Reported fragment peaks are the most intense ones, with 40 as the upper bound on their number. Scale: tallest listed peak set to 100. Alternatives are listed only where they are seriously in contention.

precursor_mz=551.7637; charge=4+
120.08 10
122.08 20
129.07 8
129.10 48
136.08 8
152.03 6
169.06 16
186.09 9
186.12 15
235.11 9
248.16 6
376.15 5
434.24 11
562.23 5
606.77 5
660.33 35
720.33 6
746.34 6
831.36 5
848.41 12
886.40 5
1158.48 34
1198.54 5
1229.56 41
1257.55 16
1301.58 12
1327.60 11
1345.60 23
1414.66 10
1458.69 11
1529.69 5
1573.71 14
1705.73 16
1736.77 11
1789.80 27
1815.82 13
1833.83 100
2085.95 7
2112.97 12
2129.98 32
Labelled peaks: none
Suggested sequence: none found

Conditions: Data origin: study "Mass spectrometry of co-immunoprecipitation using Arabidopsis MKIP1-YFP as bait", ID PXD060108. Material from Arabidopsis thaliana was analysed. Recorded for this sample: strain: Col-0; extract: anti-YFP co-immunoprecipitate. The peptides come from proteins digested with trypsin. The peptides were measured on Q Exactive. Fragment peaks have been charge-reduced to 1+ wherever their charge could be determined.